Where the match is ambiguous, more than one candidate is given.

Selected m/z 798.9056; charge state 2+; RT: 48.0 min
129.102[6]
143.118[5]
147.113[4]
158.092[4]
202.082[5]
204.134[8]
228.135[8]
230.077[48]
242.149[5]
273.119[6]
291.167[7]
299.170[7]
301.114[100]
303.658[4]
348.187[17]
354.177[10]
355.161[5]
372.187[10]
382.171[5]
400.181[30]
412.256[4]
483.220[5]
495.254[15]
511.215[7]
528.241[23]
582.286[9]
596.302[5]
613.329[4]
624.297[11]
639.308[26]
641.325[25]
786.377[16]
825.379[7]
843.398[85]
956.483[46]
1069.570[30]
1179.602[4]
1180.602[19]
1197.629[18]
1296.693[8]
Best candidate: GD[Carbamidomethyl]AVQLIGFGSFGSGK
Certainty: 50%
Runners-up: [Carbamidomethyl]-GDAVQLIGFGSFGSGK [20%]
Too few site-determining ions to place the modification firmly.
Neutral mass: 1595.797 Da
Identified fragments under the best match: 147.113 = y1, 204.134 = y2, 291.167 = y3, 348.187 = y4, 495.254 = y5, 582.286 = y6, 639.308 = y7, 786.377 = y8, 843.398 = y9, 956.483 = y10, 1069.570 = y11, 1197.629 = y12, 1296.693 = y13, 230.077 = b2, 301.114 = b3, 400.181 = b4, 528.241 = b5, 641.325 = b6, 129.102 = y1-H2O, 1180.602 = y12-NH3, 382.171 = b4-H2O, 511.215 = b5-NH3, 624.297 = b6-NH3, 202.082 = a2, 273.119 = a3, 372.187 = a4, 613.329 = a6, 228.135 = internal VQ, 242.149 = internal QL, 299.170 = internal AVQ, 412.256 = internal AVQL

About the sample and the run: Organism(s): Burkholderia sp. H5.7(2011). Conditions of this sample: strain: SRS-46; genome: SAMN08567954; material: cells; treatment: untreated (no uranium); dose: 0 µM uranium; time: 1 day; medium: 4 M medium with 0.04% yeast extract. The digesting enzyme was trypsin. Instrument = Q Exactive.